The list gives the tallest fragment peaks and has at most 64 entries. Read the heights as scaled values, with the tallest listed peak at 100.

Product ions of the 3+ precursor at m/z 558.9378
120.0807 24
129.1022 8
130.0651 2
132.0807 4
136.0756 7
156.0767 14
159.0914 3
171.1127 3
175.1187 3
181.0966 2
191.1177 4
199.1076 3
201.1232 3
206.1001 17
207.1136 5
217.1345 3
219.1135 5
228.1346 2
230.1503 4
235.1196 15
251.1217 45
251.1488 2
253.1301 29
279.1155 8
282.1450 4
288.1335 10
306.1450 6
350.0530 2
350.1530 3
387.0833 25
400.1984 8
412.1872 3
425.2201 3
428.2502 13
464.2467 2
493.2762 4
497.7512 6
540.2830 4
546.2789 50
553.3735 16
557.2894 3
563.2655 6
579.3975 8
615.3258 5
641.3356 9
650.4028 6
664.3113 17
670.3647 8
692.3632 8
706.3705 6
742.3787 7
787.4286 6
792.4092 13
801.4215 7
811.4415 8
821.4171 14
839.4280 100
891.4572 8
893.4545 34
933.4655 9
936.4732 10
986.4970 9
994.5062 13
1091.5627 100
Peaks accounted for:
* 156.0767 = y1 +H
* 253.1301 = y2 +P
* 400.1984 = y3 +F
* 563.2655 = y4 +Y
* 664.3113 = y5 +T
* 792.4092 = y6 +K
* 893.4545 = y7 +T
* 994.5062 = y8 +T
* 497.7512 = y8++
* 1091.5627 = y9 +P
* 546.2789 = y9++
* 279.1155 = b2 +MF
* 350.1530 = b3 +A
* 235.1196 = y2-H2O
* 251.1217 = a2
* 171.1127 = int. PT-CO
* 181.0966 = int. PT-H2O
* 191.1177 = int. FA-CO
* 199.1076 = int. PT
* 219.1135 = int. FA
* 230.1503 = int. TK
* 288.1335 = int. FAS-H2O
* 306.1450 = int. FAS
* 412.1872 = int. TYF
* 428.2502 = int. PTTK
* 540.2830 = int. KTYF
* 692.3632 = int. PTTKTY
* 120.0807 = immonium F
* 136.0756 = immonium Y
Peptide: MFASFPTTKTYFPH (confidence 99%)
Chemical formula: C81H111N17O20S
Precursor mass error: +0.2 ppm
Share of listed intensity explained: 58%
Cleavages seen: 11 of 13
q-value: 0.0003
Observed mass: 1673.792 Da

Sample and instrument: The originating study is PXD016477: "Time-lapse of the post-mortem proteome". Sample species: Mus musculus. This study follows the proteome of the mouse mandible (dentary) through post-mortem time to see which cellular pathways persist or change after death. Dentaries from adult male mice kept at 21 °C after death were collected at 1, 3, 6, 24, 96, 168 and 720 h post-mortem, with three or four dentaries per time point, and compared by label-free spectral counting. The sample: strain: CBB6F1; material: mandible (dentary); genotype: wild type; treatment: post-mortem at 21 °C; time: 24 h post-mortem. Cleavage enzyme: trypsin. Which instrument? Q Exactive.